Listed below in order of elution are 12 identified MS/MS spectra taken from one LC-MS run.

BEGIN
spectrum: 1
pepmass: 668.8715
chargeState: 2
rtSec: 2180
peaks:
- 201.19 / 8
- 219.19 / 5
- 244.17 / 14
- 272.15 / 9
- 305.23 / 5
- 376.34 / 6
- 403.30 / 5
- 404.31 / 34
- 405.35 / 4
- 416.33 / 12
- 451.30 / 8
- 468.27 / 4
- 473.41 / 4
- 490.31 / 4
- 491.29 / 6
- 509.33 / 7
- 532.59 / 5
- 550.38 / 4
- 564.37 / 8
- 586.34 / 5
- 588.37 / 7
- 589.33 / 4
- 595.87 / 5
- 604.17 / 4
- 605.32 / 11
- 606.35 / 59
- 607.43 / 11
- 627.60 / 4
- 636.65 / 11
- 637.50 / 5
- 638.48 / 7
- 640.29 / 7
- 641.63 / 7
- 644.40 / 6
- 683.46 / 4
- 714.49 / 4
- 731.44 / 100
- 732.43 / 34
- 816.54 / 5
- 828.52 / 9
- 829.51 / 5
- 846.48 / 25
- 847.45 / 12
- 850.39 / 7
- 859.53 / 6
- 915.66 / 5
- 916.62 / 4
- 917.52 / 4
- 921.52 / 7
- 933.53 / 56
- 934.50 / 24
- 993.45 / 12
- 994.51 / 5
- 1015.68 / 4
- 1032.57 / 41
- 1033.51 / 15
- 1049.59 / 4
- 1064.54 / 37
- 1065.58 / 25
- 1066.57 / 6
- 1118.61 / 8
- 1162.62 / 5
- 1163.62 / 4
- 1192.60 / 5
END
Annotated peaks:
- 376.34: a1
- 404.31: b1
- 405.35: b1+i
- 416.33: y3
- 473.41: b2-H2O
- 491.29: b2
- 588.37: b3-H2O
- 606.35: b3
- 607.43: b3+i
- 644.40: y5
- 714.49: y6-NH3
- 731.44: y6
- 732.43: y6+i
- 828.52: y7-H2O
- 846.48: y7
- 847.45: y7+i
- 921.52: b6
- 933.53: y8
- 934.50: y8+i
- 1032.57: b7-NH3
- 1033.51: b7-NH3+i
- 1049.59: b7
- 1162.62: b8
- 1163.62: b8+i
Plausible peptides:
* [+304.2054]-VSDSVEQLR (0.99)

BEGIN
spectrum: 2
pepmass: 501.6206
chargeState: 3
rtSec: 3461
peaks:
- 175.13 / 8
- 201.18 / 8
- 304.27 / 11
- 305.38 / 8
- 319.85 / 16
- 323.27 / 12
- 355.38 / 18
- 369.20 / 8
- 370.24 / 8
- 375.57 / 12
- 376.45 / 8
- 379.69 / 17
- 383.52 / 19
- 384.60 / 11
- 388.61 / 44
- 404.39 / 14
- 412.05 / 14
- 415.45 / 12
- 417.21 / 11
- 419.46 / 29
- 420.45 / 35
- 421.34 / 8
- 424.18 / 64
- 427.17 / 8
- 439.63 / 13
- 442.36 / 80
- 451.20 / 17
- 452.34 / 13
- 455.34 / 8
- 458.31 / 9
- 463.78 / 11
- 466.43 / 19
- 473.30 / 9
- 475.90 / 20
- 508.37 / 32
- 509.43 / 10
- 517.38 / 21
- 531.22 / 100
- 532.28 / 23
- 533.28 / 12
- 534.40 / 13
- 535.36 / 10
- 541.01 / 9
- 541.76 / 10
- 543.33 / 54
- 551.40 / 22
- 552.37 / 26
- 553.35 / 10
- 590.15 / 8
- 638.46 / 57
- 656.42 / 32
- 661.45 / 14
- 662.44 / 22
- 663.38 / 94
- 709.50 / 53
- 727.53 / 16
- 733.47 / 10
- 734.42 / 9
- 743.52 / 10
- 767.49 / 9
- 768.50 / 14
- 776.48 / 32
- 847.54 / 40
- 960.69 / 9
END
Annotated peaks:
- 175.13: y1
- 415.45: b5-H2O^2
- 424.18: b5^2
- 442.36: y4
- 531.22: b7^2
- 543.33: y5
- 656.42: y6
- 663.38: b3
- 727.53: y7
- 776.48: b4
- 847.54: b5
- 960.69: b6
Plausible peptides:
* [+304.2054]-DDQLALTPIGR (0.99)

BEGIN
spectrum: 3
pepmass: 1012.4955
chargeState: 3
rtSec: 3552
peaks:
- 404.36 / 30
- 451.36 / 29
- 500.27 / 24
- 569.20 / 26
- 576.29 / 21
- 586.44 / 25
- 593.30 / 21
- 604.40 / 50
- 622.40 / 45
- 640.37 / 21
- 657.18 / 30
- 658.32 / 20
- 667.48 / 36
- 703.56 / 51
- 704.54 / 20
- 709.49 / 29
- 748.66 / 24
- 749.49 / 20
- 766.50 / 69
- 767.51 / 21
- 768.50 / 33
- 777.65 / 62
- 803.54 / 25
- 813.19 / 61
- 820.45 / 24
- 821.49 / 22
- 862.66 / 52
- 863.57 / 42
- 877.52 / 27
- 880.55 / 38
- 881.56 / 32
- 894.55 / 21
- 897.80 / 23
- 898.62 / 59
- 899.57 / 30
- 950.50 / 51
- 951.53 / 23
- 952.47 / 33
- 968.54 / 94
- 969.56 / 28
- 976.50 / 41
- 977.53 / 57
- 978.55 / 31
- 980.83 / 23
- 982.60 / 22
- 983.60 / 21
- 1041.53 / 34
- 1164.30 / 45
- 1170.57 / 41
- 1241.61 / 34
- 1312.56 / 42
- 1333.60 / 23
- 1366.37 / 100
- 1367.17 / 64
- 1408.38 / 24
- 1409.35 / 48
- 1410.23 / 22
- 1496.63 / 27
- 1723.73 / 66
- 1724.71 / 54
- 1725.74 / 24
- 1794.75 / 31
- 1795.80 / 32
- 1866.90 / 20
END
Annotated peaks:
- 404.36: b1
- 451.36: y1
- 604.40: b3
- 622.40: y3
- 657.18: y10^2
- 703.56: b4
- 704.54: b4+i
- 709.49: y4
- 766.50: y5
- 767.51: y5+i
- 768.50: b11-H2O^2
- 777.65: b11^2
- 813.19: b12^2
- 862.66: b13^2
- 877.52: y6-NH3
- 894.55: y6
- 897.80: b14^2
- 1041.53: y7
- 1164.30: b19^2
- 1170.57: y8
- 1241.61: y9
- 1312.56: y10
- 1333.60: b9
- 1496.63: b10
- 1723.73: b13
- 1724.71: b13+i
- 1794.75: b14
- 1795.80: b14+i
Plausible peptides:
* [+304.2054]-VTVVC[+57.0215]EPEDYGAVAAEM[+15.9949]QGSGNK[+304.2054] (0.99)

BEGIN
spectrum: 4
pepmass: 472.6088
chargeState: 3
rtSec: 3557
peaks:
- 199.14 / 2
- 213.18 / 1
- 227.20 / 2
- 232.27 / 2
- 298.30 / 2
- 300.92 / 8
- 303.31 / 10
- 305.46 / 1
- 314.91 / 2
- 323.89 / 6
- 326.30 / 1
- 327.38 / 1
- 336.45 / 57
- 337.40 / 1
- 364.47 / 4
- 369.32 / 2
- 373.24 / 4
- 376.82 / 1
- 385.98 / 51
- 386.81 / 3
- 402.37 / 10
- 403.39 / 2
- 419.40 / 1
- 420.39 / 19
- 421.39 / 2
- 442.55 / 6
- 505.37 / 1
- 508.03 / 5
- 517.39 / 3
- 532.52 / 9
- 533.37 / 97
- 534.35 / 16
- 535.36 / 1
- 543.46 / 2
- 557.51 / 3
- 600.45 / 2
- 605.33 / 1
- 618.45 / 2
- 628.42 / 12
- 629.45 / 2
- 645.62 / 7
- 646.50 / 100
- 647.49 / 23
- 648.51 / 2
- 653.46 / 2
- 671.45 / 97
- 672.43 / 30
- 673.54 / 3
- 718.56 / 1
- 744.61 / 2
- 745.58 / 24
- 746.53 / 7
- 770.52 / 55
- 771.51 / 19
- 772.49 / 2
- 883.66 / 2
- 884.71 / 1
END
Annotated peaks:
- 336.45: y6^2
- 385.98: y7^2
- 442.55: y8^2
- 533.37: b2
- 534.35: b2+i
- 628.42: b3-H2O
- 629.45: b3-H2O+i
- 646.50: b3
- 647.49: b3+i
- 653.46: y6-H2O
- 671.45: y6
- 672.43: y6+i
- 745.58: b4
- 746.53: b4+i
- 770.52: y7
- 771.51: y7+i
Plausible peptides:
* [+304.2054]-EVLVPQSRSP (0.90)

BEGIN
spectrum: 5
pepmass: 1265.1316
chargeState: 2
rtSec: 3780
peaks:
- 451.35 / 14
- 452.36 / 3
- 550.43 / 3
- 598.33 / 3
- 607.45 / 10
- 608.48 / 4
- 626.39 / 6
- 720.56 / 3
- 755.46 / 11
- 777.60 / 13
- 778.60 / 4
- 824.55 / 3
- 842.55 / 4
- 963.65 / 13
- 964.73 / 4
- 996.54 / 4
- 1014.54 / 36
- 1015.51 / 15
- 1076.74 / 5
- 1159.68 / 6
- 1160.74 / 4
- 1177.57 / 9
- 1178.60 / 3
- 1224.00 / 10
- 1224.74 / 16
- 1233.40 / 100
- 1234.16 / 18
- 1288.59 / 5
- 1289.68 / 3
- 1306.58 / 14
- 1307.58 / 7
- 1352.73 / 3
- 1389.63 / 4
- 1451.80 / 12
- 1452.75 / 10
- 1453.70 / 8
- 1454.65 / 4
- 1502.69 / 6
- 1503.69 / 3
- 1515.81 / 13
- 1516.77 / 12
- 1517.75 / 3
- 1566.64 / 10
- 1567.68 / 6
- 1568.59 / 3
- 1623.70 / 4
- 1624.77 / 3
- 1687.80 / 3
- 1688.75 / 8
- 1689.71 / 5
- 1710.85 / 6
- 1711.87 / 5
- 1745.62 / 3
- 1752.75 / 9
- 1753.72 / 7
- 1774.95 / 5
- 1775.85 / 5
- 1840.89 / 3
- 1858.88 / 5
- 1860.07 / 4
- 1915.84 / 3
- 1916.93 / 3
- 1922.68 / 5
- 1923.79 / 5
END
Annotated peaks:
- 451.35: y1
- 452.36: y1+i
- 550.43: y2
- 598.33: a3
- 607.45: y3
- 626.39: b3
- 720.56: y4
- 755.46: b4
- 777.60: y5
- 778.60: y5+i
- 824.55: b5-H2O
- 842.55: b5
- 963.65: y7
- 964.73: y7+i
- 996.54: b7-H2O
- 1014.54: b7
- 1015.51: b7+i
- 1076.74: y8
- 1159.68: b8-H2O
- 1160.74: b8-H2O+i
- 1177.57: b8
- 1178.60: b8+i
- 1288.59: b9-H2O
- 1289.68: b9-H2O+i
- 1306.58: b9
- 1307.58: b9+i
- 1352.73: y10
- 1515.81: y11
- 1516.77: y11+i
- 1566.64: b11
- 1567.68: b11+i
- 1623.70: b12
- 1624.77: b12+i
- 1687.80: y13
- 1752.75: b13
- 1753.72: b13+i
- 1774.95: y14
- 1775.85: y14+i
Plausible peptides:
* [+304.2054]-TGYESGDYEM[+15.9949]LGEGLGVK[+304.2054] (0.99)

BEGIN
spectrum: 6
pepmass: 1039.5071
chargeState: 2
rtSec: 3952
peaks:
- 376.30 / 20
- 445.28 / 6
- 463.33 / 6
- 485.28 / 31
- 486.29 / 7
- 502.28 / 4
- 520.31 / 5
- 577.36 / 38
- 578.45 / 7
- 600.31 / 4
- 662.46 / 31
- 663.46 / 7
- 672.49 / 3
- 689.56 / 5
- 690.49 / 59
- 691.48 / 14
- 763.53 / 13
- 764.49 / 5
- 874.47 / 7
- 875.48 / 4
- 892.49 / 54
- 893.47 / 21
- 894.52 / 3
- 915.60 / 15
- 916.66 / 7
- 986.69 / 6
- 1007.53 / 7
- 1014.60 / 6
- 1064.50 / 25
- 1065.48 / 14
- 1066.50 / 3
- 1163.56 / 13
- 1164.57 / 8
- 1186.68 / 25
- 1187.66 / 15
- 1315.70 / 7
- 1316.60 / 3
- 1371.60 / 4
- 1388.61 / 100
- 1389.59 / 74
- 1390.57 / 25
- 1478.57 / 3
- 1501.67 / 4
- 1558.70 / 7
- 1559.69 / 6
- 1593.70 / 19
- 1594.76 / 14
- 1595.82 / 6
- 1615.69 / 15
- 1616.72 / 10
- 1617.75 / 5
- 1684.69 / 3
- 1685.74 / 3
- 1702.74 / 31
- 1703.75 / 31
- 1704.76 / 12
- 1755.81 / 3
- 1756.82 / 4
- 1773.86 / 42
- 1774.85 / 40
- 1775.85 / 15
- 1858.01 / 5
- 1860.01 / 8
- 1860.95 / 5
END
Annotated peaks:
- 376.30: b1
- 445.28: b2-H2O
- 463.33: b2
- 485.28: y3
- 486.29: y3+i
- 502.28: b3-H2O
- 520.31: b3
- 577.36: b4
- 578.45: b4+i
- 600.31: y4
- 662.46: a5
- 672.49: b5-H2O
- 690.49: b5
- 691.48: b5+i
- 763.53: y5
- 764.49: y5+i
- 874.47: y6-H2O
- 892.49: y6
- 893.47: y6+i
- 915.60: b7
- 916.66: b7+i
- 986.69: a8
- 1007.53: y7
- 1014.60: b8
- 1064.50: y8
- 1065.48: y8+i
- 1163.56: y9
- 1164.57: y9+i
- 1186.68: b10
- 1187.66: b10+i
- 1315.70: b11
- 1316.60: b11+i
- 1371.60: y11-NH3
- 1388.61: y11
- 1389.59: y11+i
- 1501.67: y12
- 1558.70: y13
- 1559.69: y13+i
- 1593.70: b13
- 1594.76: b13+i
- 1615.69: y14
- 1616.72: y14+i
- 1702.74: y15
- 1703.75: y15+i
Plausible peptides:
* [+304.2054]-ASGGLPQVGDEYDFYR (0.99)

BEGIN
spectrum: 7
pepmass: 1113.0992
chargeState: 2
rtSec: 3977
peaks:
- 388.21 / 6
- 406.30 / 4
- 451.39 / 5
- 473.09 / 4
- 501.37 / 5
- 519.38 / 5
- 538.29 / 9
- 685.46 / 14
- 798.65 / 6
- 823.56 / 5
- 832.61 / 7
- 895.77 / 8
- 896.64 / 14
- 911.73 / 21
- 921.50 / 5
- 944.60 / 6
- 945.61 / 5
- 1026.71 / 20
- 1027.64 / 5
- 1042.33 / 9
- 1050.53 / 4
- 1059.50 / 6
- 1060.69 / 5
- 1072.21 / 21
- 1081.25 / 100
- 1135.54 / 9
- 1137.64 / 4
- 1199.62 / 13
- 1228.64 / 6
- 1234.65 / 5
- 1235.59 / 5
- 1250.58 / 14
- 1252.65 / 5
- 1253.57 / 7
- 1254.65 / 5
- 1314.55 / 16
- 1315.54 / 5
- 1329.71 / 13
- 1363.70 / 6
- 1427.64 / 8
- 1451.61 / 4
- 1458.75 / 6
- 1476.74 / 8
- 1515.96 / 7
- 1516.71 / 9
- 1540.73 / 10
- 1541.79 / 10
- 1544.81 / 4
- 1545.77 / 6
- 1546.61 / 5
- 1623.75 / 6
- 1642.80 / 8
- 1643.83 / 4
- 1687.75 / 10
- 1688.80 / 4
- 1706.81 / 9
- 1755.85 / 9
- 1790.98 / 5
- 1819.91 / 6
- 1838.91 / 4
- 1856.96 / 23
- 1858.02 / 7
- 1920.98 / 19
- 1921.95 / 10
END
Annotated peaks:
- 406.30: b1
- 451.39: y1
- 501.37: b2-H2O
- 519.38: b2
- 538.29: y2
- 685.46: y3
- 798.65: y4
- 896.64: b5
- 911.73: y5
- 1026.71: y6
- 1027.64: y6+i
- 1199.62: b8
- 1228.64: y8
- 1314.55: b9
- 1315.54: b9+i
- 1329.71: y9
- 1427.64: b10
- 1458.75: y10
- 1540.73: b11
- 1541.79: b11+i
- 1687.75: b12
- 1706.81: y12
- 1819.91: y13
Plausible peptides:
* [+304.2054]-TITM[+15.9949]ETSDDLLFSK[+304.2054] (0.90)

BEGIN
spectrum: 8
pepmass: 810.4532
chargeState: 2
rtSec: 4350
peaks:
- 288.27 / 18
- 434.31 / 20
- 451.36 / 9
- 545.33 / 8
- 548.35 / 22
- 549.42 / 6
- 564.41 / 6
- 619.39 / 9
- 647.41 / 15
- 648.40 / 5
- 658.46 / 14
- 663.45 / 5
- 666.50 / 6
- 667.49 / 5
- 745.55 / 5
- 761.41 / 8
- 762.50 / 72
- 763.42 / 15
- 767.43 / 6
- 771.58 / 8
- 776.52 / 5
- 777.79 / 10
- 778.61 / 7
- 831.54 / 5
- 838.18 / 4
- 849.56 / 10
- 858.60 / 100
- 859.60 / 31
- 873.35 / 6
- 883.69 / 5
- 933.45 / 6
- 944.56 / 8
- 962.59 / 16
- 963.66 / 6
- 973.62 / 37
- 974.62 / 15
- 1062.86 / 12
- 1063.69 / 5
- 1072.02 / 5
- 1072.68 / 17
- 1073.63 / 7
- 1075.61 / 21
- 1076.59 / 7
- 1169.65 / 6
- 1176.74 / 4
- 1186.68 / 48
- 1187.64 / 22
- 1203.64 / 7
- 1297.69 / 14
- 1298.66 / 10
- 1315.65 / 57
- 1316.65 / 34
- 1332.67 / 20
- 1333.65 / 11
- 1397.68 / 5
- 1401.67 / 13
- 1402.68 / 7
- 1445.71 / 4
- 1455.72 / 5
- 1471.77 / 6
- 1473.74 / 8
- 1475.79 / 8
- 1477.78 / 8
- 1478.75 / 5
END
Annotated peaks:
- 288.27: y2
- 434.31: b1
- 545.33: y4
- 548.35: b2
- 549.42: b2+i
- 619.39: a3
- 647.41: b3
- 648.40: b3+i
- 658.46: y5
- 745.55: b4-NH3
- 762.50: b4
- 763.42: b4+i
- 771.58: y6
- 831.54: b5-H2O
- 849.56: b5
- 858.60: y7
- 859.60: y7+i
- 944.56: b6-H2O
- 962.59: b6
- 963.66: b6+i
- 973.62: y8
- 974.62: y8+i
- 1072.68: y9
- 1073.63: y9+i
- 1075.61: b7
- 1076.59: b7+i
- 1169.65: y10-NH3
- 1186.68: y10
- 1187.64: y10+i
- 1203.64: b8
- 1315.65: b9-NH3
- 1316.65: b9-NH3+i
- 1332.67: b9
- 1333.65: b9+i
- 1445.71: b10
Plausible peptides:
* [+304.2054]-ENVDSLIQELR (0.90)

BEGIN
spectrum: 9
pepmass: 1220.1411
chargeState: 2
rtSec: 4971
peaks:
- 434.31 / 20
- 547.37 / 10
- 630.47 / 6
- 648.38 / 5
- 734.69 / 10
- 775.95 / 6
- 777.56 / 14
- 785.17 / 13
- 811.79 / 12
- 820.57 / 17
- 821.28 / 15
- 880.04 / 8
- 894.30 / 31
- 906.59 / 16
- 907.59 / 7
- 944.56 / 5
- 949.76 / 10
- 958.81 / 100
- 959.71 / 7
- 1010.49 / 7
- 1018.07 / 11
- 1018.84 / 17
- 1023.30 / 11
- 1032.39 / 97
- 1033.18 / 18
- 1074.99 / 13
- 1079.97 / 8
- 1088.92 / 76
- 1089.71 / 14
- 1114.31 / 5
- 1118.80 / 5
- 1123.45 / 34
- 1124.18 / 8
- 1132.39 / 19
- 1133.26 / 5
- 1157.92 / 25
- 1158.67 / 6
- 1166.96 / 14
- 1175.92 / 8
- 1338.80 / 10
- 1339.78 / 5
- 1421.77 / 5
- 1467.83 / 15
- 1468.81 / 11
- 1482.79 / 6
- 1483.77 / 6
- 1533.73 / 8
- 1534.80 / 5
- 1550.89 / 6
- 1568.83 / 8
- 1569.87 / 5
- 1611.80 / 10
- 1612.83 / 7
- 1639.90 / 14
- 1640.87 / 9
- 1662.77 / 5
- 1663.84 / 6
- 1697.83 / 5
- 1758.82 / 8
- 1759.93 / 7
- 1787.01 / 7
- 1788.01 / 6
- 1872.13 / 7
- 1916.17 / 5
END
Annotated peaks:
- 434.31: b1
- 547.37: b2
- 630.47: b3-H2O
- 648.38: b3
- 777.56: b4
- 785.17: b8^2
- 820.57: b9^2
- 894.30: b10^2
- 906.59: b5
- 907.59: b5+i
- 958.81: b11^2
- 1032.39: b12^2
- 1088.92: b13^2
- 1132.39: b14^2
- 1338.80: b6
- 1339.78: b6+i
- 1467.83: b7
- 1468.81: b7+i
- 1533.73: y11
- 1534.80: y11+i
- 1550.89: b8-H2O
- 1568.83: b8
- 1569.87: b8+i
- 1639.90: b9
- 1640.87: b9+i
- 1662.77: y12
- 1663.84: y12+i
- 1787.01: b10
- 1788.01: b10+i
- 1916.17: b11
Plausible peptides:
* [+304.2054]-ELTEEK[+304.2054]ETAFEFLSSA (0.99)

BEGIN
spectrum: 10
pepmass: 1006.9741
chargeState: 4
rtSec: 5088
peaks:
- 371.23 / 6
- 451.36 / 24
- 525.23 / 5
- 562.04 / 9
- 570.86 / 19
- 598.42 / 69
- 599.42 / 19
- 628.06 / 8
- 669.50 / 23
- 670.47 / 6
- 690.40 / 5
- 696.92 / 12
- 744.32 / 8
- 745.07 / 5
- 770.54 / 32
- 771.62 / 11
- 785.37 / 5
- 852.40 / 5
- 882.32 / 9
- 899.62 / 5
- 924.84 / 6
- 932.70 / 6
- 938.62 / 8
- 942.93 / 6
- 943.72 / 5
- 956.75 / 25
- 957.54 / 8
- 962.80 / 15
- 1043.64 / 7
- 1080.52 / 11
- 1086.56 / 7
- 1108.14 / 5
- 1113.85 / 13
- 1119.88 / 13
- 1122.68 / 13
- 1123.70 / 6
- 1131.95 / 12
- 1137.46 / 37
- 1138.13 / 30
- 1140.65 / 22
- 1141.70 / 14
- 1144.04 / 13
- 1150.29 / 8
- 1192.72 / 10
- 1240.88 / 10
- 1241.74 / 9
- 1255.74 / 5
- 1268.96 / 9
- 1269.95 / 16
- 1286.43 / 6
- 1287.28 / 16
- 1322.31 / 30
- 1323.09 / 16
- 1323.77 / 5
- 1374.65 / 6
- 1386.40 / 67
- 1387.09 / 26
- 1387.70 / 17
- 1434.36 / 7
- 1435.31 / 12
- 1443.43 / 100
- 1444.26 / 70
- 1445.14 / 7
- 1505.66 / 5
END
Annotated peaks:
- 451.36: y1
- 570.86: y8^2
- 598.42: y2
- 599.42: y2+i
- 628.06: y9^2
- 669.50: y3
- 670.47: y3+i
- 696.92: b9^2
- 770.54: y4
- 771.62: y4+i
- 785.37: b4
- 899.62: y5
- 938.62: y6-H2O
- 942.93: b13^2
- 1043.64: y7
- 1122.68: y8-H2O
- 1140.65: y8
- 1141.70: y8+i
- 1322.31: b19^2
- 1374.65: b9-H2O
- 1386.40: b20^2
- 1434.36: b21-H2O^2
- 1443.43: b21^2
- 1505.66: b10
Plausible peptides:
* [+304.2054]-FADFFEDDTISEYIYHC[+57.0215]NAQNPSGETAFK[+304.2054] (0.99)

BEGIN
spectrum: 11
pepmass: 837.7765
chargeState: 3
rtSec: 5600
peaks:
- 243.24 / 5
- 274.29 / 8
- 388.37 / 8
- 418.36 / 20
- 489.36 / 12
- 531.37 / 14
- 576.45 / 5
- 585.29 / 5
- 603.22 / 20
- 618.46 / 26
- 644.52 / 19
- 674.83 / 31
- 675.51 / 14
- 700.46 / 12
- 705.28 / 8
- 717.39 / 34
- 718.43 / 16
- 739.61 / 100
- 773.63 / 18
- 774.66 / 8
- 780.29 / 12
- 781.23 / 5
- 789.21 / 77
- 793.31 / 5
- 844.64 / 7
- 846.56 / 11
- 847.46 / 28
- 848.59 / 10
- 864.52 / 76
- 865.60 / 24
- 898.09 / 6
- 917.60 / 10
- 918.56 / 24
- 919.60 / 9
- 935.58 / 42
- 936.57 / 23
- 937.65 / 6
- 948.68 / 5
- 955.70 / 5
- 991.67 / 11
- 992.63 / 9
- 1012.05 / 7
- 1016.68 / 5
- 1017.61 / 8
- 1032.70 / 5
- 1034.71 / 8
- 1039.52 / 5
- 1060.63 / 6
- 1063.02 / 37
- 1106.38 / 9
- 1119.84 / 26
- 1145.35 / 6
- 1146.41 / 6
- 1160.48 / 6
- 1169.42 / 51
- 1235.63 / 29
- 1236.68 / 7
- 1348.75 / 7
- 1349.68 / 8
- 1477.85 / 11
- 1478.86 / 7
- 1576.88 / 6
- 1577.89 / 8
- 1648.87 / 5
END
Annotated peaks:
- 274.29: y2
- 388.37: y3
- 418.36: b1
- 489.36: y4
- 531.37: b2
- 585.29: y5-H2O
- 618.46: b8^2
- 644.52: b3
- 674.83: b9^2
- 700.46: y6-NH3
- 717.39: y6
- 718.43: y6+i
- 739.61: b10^2
- 773.63: b4
- 774.66: b4+i
- 789.21: b11^2
- 844.64: b5
- 846.56: y7-H2O
- 847.46: y7-NH3
- 848.59: y7-NH3+i
- 864.52: y7
- 865.60: y7+i
- 898.09: b13^2
- 917.60: y8-H2O
- 918.56: y8-NH3
- 919.60: y8-NH3+i
- 935.58: y8
- 936.57: y8+i
- 991.67: b6
- 1012.05: b15^2
- 1016.68: y9-H2O
- 1017.61: y9-NH3
- 1034.71: y9
- 1063.02: b16^2
- 1119.84: b17^2
- 1169.42: b18^2
- 1235.63: b8
- 1236.68: b8+i
- 1348.75: b9
- 1477.85: b10
- 1478.86: b10+i
- 1576.88: b11
Plausible peptides:
* [+304.2054]-LLLEAM[+15.9949]DELEVAFNNTNVR (0.90)

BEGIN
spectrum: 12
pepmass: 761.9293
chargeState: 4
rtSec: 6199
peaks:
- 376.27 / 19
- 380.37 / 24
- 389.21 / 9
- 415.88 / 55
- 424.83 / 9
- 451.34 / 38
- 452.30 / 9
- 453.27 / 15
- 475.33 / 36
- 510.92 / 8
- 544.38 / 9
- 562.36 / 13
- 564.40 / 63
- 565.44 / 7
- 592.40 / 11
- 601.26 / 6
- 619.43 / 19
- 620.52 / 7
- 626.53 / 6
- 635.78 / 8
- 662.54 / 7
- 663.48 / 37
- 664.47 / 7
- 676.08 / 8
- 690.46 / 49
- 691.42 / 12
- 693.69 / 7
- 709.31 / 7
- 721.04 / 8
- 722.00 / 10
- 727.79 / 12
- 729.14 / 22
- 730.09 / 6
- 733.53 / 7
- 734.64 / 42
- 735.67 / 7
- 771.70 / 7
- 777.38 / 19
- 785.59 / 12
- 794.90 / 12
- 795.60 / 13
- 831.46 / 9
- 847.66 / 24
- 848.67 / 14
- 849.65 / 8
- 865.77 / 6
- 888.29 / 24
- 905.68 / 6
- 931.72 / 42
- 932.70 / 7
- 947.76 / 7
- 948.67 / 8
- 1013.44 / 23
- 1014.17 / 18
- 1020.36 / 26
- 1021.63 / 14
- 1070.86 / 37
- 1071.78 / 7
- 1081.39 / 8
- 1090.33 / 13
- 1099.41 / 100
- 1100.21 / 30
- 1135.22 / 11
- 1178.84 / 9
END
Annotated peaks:
- 376.27: b1
- 451.34: y1
- 452.30: y1+i
- 475.33: b2
- 544.38: b3-H2O
- 562.36: b3
- 564.40: y2
- 565.44: y2+i
- 619.43: b4
- 620.52: b4+i
- 663.48: y3
- 664.47: y3+i
- 690.46: b5
- 691.42: b5+i
- 729.14: b13^2
- 734.64: y4
- 735.67: y4+i
- 777.38: b6
- 785.59: b14^2
- 794.90: y12^2
- 847.66: y5
- 848.67: y5+i
- 888.29: y14^2
- 931.72: y15^2
- 1013.44: b18^2 or y16^2
- 1070.86: y17^2
- 1099.41: y18^2 or b20^2
Plausible peptides:
* [+304.2054]-AVSGASAGDYSDAIETLLTAIAVIK[+304.2054] (0.99)

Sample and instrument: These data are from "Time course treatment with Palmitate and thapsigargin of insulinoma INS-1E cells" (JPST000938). Sampled organism(s): Rattus rattus. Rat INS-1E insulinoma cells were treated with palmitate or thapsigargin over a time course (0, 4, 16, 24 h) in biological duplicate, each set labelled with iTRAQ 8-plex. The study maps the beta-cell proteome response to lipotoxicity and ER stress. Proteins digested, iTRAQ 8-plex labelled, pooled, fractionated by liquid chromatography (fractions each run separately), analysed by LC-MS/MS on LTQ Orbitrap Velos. Recorded for this sample: material: INS-1E insulinoma cells; strain: INS-1E. The sample was digested using trypsin. Precursors were fragmented using CID; instrument: LTQ Orbitrap Velos. Fragments were measured at unit resolution, so match them within 0.5 m/z.